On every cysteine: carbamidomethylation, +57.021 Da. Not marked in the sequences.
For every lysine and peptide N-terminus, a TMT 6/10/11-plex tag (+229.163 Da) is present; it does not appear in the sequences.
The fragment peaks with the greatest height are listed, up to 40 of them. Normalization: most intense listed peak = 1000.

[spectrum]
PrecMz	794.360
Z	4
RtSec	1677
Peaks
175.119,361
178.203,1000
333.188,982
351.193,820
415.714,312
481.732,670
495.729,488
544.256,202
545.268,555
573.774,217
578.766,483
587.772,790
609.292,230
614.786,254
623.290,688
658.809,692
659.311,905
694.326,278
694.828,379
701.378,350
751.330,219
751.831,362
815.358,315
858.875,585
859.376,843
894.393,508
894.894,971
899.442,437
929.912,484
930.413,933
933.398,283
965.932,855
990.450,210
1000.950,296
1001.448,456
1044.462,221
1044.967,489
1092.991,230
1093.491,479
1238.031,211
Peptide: RAEDECPSAAAASGAPGSRGDEEEPDSAR, 0.99
Molecular formula: C122[13C]4H201N40[15N]O53S
Calculated monoisotopic mass: 3173.4119 Da
Bonds covered: 14 of 28
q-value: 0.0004
Protein match: PRKC apoptosis WT1 regulator protein (Pawr, Q925B0)
Species: Mus musculus
Neutral mass: 3173.411 Da
Residues the ladder does not order: R1-D4, G14-A15, P16-E24, P25-D26, S27-A28
Fragment matches: y3 (333.19) | y18(2+) isotope (894.89) | y19(2+) isotope (930.41) | b10(2+) isotope (659.31) | y17(2+) isotope (859.38) | b4(2+) (351.19) | b8(2+) (587.77) | b10(2+) (658.81) | b9(2+) (623.29) | y17(2+) (858.88) | y5 (545.27) | y18(2+) (894.39) | y22(2+) isotope (1044.97) | b6(2+) (495.73) | y19(2+) (929.91) | b8-H2O(2+) (578.77) | y23(2+) isotope (1093.49) | y21(2+) isotope (1001.45) | b11(2+) isotope (694.83) | y14(2+) isotope (751.83) | y1 (175.12) | b4 (701.38) | y16(2+) (815.36) | b5(2+) (415.71) | y21(2+) (1000.95) | b11(2+) (694.33) | y23(2+) (1092.99) | y22(2+) (1044.46) | y14(2+) (751.33) | b6 (990.45) | b7(2+) (544.26)

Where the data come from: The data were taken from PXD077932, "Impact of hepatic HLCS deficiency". Source organism: Mus musculus. Sample conditions: run type: fraction series; material: liver; genotype: Hlcs floxed; time: 24 h fasted; tmt mix: eGFP-injected control and iCre-injected Hlcs liver knockout; fraction: 23. Proteins were digested with trypsin. These are HCD spectra acquired on Orbitrap Fusion Lumos.